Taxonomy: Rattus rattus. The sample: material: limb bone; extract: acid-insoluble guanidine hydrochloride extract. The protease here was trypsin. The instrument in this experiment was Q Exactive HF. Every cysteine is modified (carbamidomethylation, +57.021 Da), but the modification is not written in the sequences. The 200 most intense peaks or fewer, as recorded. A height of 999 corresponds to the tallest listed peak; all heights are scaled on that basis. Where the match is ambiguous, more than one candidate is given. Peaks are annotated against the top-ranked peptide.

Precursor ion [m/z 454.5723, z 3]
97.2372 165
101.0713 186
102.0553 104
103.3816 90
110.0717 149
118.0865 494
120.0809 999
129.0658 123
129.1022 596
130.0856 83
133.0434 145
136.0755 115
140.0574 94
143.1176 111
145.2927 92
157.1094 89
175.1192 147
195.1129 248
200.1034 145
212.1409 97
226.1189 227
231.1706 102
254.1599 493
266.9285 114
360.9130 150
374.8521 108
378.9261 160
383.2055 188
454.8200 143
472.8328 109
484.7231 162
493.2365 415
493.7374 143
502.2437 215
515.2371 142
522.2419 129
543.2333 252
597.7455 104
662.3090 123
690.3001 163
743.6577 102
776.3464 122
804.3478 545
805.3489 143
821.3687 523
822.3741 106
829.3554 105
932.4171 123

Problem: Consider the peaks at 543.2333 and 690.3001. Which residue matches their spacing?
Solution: The gap is 147.0668, which matches phenylalanine (F), residue mass 147.0684.

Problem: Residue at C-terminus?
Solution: Valine (V)

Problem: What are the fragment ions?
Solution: 118.0865 y1 +V, 231.1706 y2 +L, 254.1599 b2 +RP, 383.2055 b3 +E, 543.2333 b4 +C, 690.3001 b5 +F, 804.3478 b6 +N, 502.2437 b8(2+) +KA, 493.2365 b8-H2O(2+), 515.2371 a4, 662.3090 a5, 776.3464 a6, 200.1034 internal AQ, 101.0713 immonium Q, 102.0553 immonium E, 120.0809 immonium F, 133.0434 immonium C(cam), 493.7374 b8-H2O(2+) iso1, 805.3489 b6 iso1

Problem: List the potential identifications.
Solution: RPECFNKAQLV (confident, 99%)

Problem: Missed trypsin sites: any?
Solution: Missed after K7; count 1.